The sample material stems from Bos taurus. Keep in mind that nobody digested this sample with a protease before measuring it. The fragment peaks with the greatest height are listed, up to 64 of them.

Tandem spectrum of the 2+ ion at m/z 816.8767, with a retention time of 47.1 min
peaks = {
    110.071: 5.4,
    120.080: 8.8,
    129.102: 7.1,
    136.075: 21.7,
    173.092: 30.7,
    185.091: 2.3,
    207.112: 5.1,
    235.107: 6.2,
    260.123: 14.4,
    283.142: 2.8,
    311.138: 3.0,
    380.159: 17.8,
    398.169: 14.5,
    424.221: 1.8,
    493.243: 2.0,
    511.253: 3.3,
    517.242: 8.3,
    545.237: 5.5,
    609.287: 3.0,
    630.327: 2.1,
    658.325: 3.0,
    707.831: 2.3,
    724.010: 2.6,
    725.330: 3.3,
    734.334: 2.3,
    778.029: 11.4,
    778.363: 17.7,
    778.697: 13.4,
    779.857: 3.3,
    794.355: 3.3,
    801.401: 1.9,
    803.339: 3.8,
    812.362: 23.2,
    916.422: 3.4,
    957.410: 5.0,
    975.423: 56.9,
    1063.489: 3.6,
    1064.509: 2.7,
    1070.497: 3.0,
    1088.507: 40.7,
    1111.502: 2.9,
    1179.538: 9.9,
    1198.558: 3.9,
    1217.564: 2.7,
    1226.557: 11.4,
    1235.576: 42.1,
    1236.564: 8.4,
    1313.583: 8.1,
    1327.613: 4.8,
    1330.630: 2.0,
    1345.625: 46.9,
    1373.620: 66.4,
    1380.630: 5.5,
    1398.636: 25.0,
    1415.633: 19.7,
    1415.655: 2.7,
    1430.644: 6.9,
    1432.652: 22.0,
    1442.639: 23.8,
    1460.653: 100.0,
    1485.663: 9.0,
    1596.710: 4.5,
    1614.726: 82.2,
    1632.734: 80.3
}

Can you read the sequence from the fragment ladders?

With a charge of 2+, the precursor at m/z 816.8767 amounts to 1631.739 Da as a neutral molecule.

y series read C-terminus first; origin at water plus a proton (19.018):
y2 173.092: +154.074 = a gap consistent with G + P
y3 260.123: +87.031 = S
y ion 725.330: +465.207 = an unread stretch
y ion 812.362: +87.032 = S
y ion 975.423: +163.061 = Y
y ion 1088.507: +113.084 = L/I
y ion 1235.576: +147.069 = F
y ion 1398.636: +163.060 = Y
y ion 1485.663: +87.027 = S
Subtracting the last y ion from MH+: 147.08 = F

b series read N-terminus first; origin at a proton (1.007):
b2 235.107: +234.100 = a gap consistent with A + Y, or F + S, or H + P
b3 398.169: +163.062 = Y
b4 545.237: +147.068 = F
b5 658.325: +113.088 = L/I
b ion 1064.509: +406.184 = an unread stretch
b ion 1179.538: +115.029 = D
b ion 1236.564: +57.026 = G
b ion 1373.620: +137.056 = H
b ion 1460.653: +87.033 = S
Beyond the last b ion, up to the whole peptide (MH+, less water): 154.08 = a gap consistent with G + P

Across the two ladders, b 1064.509 to the complement of y 725.330: 156.09 = R

These steps get as far as FSYFLYSRDGHS<154.074>, leaving the gaps open. L is written for L/I.

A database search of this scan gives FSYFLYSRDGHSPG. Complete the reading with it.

154.074 Da is PG, whose residues add up to 154.074.
Its calculated mass is 1631.737 Da, and the precursor gives 1631.739.

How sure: 0.99
Interpreted peaks: 110.071 -> imm H, 120.080 -> imm F, 136.075 -> imm Y, 173.092 -> y2, 185.091 -> int SP, 207.112 -> a2, 235.107 -> b2, 260.123 -> y3, 283.142 -> int YF-CO, 311.138 -> int YF, 380.159 -> b3-H2O, 398.169 -> b3, 424.221 -> int YFL, 511.253 -> int SYFL, 517.242 -> a4, 545.237 -> b4, 609.287 -> y11-H2O++, 630.327 -> a5, 658.325 -> b5, 725.330 -> y7, 734.334 -> y13-H2O++, 794.355 -> y8-H2O, 812.362 -> y8, 957.410 -> y9-H2O, 975.423 -> y9, 1064.509 -> b8, 1070.497 -> y10-H2O, 1088.507 -> y10, 1179.538 -> b9, 1217.564 -> y11-H2O, 1235.576 -> y11, 1236.564 -> b10, 1345.625 -> a11, 1373.620 -> b11, 1380.630 -> y12-H2O, 1398.636 -> y12, 1432.652 -> a12, 1442.639 -> b12-H2O, 1460.653 -> b12, 1485.663 -> y13, 1632.734 -> parent